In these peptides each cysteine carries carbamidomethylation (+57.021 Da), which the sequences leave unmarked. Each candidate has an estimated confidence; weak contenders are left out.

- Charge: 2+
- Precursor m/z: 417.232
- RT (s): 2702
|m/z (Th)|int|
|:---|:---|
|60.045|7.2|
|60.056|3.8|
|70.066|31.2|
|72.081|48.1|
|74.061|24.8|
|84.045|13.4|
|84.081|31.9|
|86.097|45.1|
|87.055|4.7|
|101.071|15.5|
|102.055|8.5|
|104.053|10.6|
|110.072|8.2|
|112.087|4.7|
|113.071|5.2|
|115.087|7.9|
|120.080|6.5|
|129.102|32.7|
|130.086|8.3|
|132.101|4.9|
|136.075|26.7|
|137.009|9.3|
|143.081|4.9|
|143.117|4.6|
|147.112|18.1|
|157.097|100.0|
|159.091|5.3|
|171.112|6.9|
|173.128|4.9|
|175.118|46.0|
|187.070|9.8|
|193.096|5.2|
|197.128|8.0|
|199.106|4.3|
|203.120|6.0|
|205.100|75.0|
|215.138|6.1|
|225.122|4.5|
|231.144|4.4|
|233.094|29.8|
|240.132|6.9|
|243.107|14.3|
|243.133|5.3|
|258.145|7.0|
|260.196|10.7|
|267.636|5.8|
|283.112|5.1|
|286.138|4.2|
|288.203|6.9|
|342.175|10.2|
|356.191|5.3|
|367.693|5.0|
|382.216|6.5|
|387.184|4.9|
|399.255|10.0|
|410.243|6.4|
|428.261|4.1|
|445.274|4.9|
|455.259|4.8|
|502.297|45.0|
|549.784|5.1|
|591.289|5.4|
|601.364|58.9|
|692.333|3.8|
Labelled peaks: 147.112 (y1 +K); 260.196 (y2 +L); 445.274 (y4 +GQ); 502.297 (y5 +G); 601.364 (y6 +V); 233.094 (b2 +TM); 129.102 (y1-H2O); 130.086 (y1-NH3); 74.061 (a1); 205.100 (a2); 243.107 (int(GGQ)); 342.175 (int(VGGQ)); 356.191 (int(GGQL)); 72.081 (V immonium); 84.045 (Q-NH3 immonium); 84.081 (K-NH3 immonium); 86.097 (L/I immonium); 101.071 (Q immonium); 104.053 (M immonium)
Top hit: TMVGGQLK
Estimated probability: 99%
Modifications: none | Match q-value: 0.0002 | From protein: Complexin-3 (CPLX3, G7MY72) | Position in protein: 7-14 | Organism: Macaca mulatta | Observed mass: 832.449 Da | Order not fixed by the main ion series: T1-M2, G5-Q6

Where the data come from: The study's record names Macaca mulatta and Rattus norvegicus. Sample details: material: dorsolateral prefrontal cortex; time: 15.5 years of age; age group: young; extract: heat-stable fraction, total lysate (unenriched). Enzymatic digestion was performed using trypsin. Analysis was carried out on Q Exactive.